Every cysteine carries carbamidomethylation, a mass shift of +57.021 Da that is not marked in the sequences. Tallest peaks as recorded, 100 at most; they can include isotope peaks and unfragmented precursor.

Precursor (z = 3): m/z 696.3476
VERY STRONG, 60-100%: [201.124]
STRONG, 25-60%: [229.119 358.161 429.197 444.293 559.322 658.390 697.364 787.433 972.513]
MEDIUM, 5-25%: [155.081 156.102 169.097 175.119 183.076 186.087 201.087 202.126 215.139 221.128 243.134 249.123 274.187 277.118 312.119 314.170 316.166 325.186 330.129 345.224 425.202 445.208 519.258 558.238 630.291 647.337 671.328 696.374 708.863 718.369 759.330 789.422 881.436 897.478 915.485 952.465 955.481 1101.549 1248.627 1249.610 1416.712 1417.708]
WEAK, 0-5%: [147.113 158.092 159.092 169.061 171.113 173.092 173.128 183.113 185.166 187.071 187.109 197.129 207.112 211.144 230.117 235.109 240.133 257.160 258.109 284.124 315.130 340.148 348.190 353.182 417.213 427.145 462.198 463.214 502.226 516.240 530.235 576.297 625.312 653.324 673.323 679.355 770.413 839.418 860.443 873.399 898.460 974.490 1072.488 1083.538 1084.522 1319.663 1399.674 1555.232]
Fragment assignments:
- 158.092: y(1)-NH3
- 169.061: int(EG-H2O)
- 169.097: int(PA)
- 171.113: int(VA)
- 173.092: int(EA-CO)
- 175.119: y(1)
- 183.076: int(EA-H2O)
- 186.087: int(GQ)
- 187.071: int(EG)
- 201.087: int(EA)
- 201.124: a(2)
- 202.126: a(2) isotope
- 211.144: int(LP)
- 215.139: int(IE-CO)
- 229.119: b(2)
- 243.134: int(IE)
- 249.123: int(FE-CO)
- 257.160: y(2)-NH3
- 258.109: int(QE)
- 274.187: y(2)
- 277.118: int(FE)
- 312.119: int(EAE-H2O)
- 314.170: int(IEA)
- 315.130: int(EGQ)
- 316.166: int(PAF)
- 330.129: int(EAE)
- 340.148: b(3)-H2O
- 345.224: y(3)
- 358.161: b(3)
- 429.197: b(4)
- 444.293: y(4)
- 445.208: int(PAFE)
- 462.198: int(FEGQ)
- 558.238: b(5)
- 559.322: y(5)
- 630.291: int(PAFEGQ)
- 653.324: b(6)-H2O
- 658.390: y(6)
- 671.328: b(6)
- 708.863: y(13)++
- 770.413: y(7)-NH3
- 787.433: y(7)
- 839.418: b(8)
- 897.478: y(8)-H2O
- 898.460: y(8)-NH3
- 915.485: y(8)
- 955.481: y(9)-NH3
- 972.513: y(9)
- 1083.538: y(10)-H2O
- 1084.522: y(10)-NH3
- 1101.549: y(10)
- 1248.627: y(11)
- 1319.663: y(12)
- 1399.674: y(13)-NH3
- 1416.712: y(13)
- 1417.708: y(13) isotope
Best candidate: DIEAELPAFEGQEVDVAVR (prob. 99%)
Mods: none; Error: -0.4 ppm; Matched intensity: 77%

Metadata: In terms of species, the sample is from Verticillium dahliae JR2. The sample: strain: JR2; material: mycelium; medium: simulated xylem medium; time: 2 days; extract: GFP pull-down eluate. Proteolysis was carried out with trypsin. The spectra were recorded on Q Exactive HF. Multiply charged fragments may be listed at their singly charged m/z, since the data were charge-deconvoluted.